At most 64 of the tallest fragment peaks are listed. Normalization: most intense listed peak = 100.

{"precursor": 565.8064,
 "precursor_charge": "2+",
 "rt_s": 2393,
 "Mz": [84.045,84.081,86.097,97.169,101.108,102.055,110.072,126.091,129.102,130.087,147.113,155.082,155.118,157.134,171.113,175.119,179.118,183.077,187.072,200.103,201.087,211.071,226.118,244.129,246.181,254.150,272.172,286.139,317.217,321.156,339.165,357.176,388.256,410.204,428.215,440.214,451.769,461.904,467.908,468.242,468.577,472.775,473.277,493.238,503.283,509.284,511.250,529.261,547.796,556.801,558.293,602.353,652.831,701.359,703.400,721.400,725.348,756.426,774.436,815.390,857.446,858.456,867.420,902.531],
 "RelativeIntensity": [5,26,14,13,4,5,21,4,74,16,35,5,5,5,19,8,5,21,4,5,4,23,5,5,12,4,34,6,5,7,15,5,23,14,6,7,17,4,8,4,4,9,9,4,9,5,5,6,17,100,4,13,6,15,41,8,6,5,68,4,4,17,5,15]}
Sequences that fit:
1. (ac)-ADKATVDAAVK, 90%
Monoisotopic mass: 1129.5979 Da
Backbone bonds with an ion: 10 of 10
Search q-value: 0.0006
Residues whose order the peaks leave open: none
Identified fragments: K-NH3 immonium at 84.081, K immonium at 101.108, y1-H2O at 129.102, y1-NH3 at 130.087, y1 at 147.113, int AV at 171.113, int DA at 187.072, a2 at 201.087, b2-H2O at 211.071, int DK at 244.129, y2 at 246.181, int VDA at 286.139, y3 at 317.217, b3-H2O at 339.165, b3 at 357.176, y4 at 388.256, b4-H2O at 410.204, b4 at 428.215, y9^2 at 451.769, y5 at 503.283, y10^2 at 509.284, b5-H2O at 511.250, b5 at 529.261, precursor-H2O^2 at 556.801, y6 at 602.353, y7 at 703.400, b7-H2O at 725.348, y8-H2O at 756.426, y8 at 774.436, b9-H2O at 867.420, y9 at 902.531

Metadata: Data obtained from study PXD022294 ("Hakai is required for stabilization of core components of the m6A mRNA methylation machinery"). Derived from Drosophila melanogaster. Sample details: strain: S2R+; material: cells; genotype: control knockdown (lacZ dsRNA). Proteins were digested with trypsin. Spectra from Q Exactive Plus, fragmentation method HCD.